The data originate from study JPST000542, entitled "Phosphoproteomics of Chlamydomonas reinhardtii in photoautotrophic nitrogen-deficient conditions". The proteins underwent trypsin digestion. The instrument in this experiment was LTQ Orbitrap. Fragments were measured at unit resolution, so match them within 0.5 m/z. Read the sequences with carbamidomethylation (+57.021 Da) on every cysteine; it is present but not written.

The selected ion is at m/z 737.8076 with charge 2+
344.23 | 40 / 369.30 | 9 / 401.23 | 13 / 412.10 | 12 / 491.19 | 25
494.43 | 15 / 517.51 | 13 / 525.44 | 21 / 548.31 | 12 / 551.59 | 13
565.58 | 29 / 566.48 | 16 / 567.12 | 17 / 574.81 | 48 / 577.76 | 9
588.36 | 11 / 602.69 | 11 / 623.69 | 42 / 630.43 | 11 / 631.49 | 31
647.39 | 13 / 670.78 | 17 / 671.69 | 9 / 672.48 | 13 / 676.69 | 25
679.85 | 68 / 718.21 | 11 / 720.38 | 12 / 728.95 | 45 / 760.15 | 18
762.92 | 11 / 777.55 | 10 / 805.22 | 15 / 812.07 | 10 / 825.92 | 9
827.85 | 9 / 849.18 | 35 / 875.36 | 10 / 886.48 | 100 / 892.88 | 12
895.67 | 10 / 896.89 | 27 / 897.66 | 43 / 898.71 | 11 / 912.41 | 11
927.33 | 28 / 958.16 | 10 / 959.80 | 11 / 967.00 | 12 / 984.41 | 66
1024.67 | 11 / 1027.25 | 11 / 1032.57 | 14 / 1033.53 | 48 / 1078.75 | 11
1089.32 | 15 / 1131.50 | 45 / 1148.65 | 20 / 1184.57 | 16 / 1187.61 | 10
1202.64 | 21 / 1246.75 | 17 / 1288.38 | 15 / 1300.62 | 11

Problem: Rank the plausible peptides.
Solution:
  DLDFGS(ph)EDDLLR | 99%

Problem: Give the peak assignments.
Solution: 401.23 -> y(3), 631.49 -> y(5), 927.33 -> y(7), 984.41 -> y(8), 1131.50 -> y(9), 623.69 -> y(10)++, 344.23 -> b(3), 491.19 -> b(4), 548.31 -> b(5), 1187.61 -> b(10), 1300.62 -> b(11), 886.48 -> y(8)-H3PO4, 1033.53 -> y(9)-H3PO4, 1148.65 -> y(10)-H3PO4, 574.81 -> y(10)-H3PO4++, 1089.32 -> b(10)-H3PO4, 1202.64 -> b(11)-H3PO4, 728.95 -> parent-H2O++

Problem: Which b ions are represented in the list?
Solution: b3, b4, b5, b10 and b11.

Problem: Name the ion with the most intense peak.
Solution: The ion at m/z 886.48 is y(8)-H3PO4, corresponding to the last 8 residues (GSEDDLLR), charge 1+ after loss of phosphoric acid.

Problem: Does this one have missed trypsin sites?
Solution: No site was missed.

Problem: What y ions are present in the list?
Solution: y3, y5, y7, y8, y9 and y10.